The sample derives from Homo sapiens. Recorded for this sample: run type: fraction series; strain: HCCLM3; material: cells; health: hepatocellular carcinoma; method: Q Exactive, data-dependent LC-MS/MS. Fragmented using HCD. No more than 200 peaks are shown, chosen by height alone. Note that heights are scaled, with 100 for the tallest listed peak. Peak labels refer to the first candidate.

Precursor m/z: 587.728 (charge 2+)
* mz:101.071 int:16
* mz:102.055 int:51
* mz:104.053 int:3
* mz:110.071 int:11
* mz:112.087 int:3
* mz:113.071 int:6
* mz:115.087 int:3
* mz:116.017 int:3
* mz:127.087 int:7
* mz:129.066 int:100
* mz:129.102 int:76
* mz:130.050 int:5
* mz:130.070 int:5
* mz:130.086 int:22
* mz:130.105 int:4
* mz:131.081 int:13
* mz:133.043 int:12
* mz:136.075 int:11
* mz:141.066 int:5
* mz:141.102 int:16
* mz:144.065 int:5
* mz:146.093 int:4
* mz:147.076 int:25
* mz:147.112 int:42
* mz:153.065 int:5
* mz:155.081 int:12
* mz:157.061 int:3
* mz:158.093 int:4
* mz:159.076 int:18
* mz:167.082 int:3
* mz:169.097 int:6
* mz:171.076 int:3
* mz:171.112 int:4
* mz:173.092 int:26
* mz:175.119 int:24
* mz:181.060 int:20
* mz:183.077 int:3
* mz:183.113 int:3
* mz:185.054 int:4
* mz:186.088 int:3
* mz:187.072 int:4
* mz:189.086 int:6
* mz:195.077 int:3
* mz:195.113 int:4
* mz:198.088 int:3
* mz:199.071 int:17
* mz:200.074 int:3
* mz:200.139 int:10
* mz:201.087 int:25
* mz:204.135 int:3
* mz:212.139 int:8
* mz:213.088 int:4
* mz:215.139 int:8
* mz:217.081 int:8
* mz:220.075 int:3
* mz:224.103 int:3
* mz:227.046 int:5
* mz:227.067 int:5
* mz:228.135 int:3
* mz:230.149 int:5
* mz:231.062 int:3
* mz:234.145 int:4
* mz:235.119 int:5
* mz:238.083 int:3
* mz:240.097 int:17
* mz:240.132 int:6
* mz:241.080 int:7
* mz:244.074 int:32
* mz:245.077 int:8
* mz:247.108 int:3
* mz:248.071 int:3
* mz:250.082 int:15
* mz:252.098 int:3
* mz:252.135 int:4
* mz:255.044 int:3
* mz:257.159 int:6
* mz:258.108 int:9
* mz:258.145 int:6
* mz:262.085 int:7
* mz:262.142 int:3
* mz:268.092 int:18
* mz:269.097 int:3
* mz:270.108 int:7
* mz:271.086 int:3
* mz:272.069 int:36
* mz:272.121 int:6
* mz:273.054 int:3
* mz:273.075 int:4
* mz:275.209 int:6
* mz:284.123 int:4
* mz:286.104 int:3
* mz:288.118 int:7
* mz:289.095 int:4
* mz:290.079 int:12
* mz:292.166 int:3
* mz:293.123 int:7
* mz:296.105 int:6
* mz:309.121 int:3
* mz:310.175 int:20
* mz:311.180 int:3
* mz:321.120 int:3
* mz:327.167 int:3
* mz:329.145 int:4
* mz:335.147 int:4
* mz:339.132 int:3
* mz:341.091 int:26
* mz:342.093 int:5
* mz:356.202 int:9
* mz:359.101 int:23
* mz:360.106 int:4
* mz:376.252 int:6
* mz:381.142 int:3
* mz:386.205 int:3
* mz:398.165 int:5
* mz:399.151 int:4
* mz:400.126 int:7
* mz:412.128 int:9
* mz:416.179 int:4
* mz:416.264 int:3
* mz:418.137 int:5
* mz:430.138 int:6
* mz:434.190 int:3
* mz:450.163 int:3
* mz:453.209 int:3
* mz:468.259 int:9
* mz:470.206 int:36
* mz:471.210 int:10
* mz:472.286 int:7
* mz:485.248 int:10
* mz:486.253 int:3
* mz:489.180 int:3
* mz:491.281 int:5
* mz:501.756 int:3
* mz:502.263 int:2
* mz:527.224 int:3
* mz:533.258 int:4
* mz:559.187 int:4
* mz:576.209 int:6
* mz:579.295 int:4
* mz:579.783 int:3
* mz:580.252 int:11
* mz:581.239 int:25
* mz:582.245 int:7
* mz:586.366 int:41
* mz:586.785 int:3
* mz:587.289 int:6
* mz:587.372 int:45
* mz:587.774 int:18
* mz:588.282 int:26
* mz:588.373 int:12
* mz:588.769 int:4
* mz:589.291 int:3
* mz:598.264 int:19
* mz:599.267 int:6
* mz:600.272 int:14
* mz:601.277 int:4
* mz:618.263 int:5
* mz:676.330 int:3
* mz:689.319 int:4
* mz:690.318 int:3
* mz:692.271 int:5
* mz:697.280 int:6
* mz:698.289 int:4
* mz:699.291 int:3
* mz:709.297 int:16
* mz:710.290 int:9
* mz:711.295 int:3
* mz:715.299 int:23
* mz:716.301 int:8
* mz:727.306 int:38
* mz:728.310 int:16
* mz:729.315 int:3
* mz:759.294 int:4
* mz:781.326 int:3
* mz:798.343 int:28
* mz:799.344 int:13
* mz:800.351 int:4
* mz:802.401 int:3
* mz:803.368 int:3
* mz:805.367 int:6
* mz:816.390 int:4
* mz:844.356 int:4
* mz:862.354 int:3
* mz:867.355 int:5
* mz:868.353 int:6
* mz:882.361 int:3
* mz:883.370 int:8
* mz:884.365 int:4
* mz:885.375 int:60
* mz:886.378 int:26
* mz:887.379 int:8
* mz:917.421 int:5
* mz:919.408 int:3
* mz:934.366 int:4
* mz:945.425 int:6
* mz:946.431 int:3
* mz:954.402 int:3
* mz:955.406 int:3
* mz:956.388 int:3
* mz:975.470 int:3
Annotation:
y1+ +K: 147.112
y2+ +Y: 310.175
y3+ +C[+57.0215]: 470.206
y4+ +Q: 598.264
y5+ +E: 727.306
y6+ +A: 798.343
y7+ +S: 885.375
b2+ +EC[+57.0215]: 290.079
y1-H2O+: 129.102
y1-NH3+: 130.086
y2-H2O+: 292.166
y4-H2O+: 580.252
y4-NH3+: 581.239
y5-H2O+: 709.297
y7-NH3+: 868.353
y7-H2O++: 434.190
b2-H2O+: 272.069
b3-H2O+: 359.101
b4-H2O+: 430.138
a1+: 102.055
a2+: 262.085
SAE-H2O internal: 270.108
SAE internal: 288.118
AEQ internal: 329.145
EQC[+57.0215]-H2O internal: 400.126
SAEQ internal: 416.179
EQC[+57.0215] internal: 418.137
imm. Q: 101.071
imm. C(cam): 133.043
imm. Y: 136.075
b2-H2O+ M+1: 273.075
y2+ M+1: 311.180
b3-H2O+ M+1: 360.106
y3+ M+1: 471.210
y4-NH3+ M+1: 582.245
y4+ M+1: 599.267
y5+ M+1: 728.310
y5+ M+2: 729.315
y6+ M+1: 799.344
y6+ M+2: 800.351
y7+ M+1: 886.378
y7+ M+2: 887.379
Possible peptides:
#1 EC[+57.0215]SAEQC[+57.0215]YK - confident
Modified residues: carbamidomethylation on C2 and carbamidomethylation on C7 | Explained intensity: 38% | Source protein: NADP-dependent malic enzyme (ME1, P48163)